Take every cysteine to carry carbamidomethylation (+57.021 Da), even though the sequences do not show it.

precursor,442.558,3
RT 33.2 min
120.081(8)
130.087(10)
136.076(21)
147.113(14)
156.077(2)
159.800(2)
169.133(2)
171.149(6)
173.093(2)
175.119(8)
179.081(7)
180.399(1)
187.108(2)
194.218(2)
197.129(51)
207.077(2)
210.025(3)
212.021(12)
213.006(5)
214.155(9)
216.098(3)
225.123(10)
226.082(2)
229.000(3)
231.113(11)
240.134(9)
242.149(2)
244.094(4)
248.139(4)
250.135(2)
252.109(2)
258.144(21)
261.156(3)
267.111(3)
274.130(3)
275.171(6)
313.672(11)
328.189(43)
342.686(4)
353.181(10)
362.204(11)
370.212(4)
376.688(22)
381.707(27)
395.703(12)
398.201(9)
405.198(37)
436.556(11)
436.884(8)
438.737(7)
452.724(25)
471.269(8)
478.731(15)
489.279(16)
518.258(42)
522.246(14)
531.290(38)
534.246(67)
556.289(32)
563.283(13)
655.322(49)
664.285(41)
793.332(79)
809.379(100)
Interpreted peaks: 147.113 = y1 +K; 275.171 = y2 +Q; 518.258 = y4 +NE; 655.322 = y5 +H; 376.688 = y6^2 +P; 809.379 = y7 +G; 405.198 = y7^2; 478.731 = y8^2 +F; 242.149 = b2 +QI; 370.212 = b3 +Q; 130.087 = y1-NH3; 258.144 = y2-NH3; 534.246 = y9-NH3^2; 225.123 = b2-NH3; 353.181 = b3-NH3; 556.289 = b5-H2O; 395.703 = b7-H2O^2; 452.724 = b8-H2O^2; 214.155 = a2; 436.556 = precursor-H2O^3; 436.884 = precursor-NH3^3; 216.098 = NE-CO internal; 226.082 = NE-H2O internal; 244.094 = NE internal; 252.109 = HN internal; 120.081 = imm F
Top candidate: QIQFGPHNEQK
Reliability: confident
Mods: none | Formula: C58H88N18O18 | Explained intensity: 52% | Cleavages seen: 8 of 10 | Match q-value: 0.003 | Neutral mass: 1324.652 Da | Order not shown by the fragments: Q1-I2, N8-E9

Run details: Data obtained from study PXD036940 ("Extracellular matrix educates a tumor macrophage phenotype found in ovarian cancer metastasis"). This sample is of Homo sapiens origin. The sample: clinical group: ovarian cancer metastasis; extract: ECM enrichment, urea solubilization, trypsin digest. Enzyme used for proteolysis: trypsin. For these measurements the instrument was Q Exactive.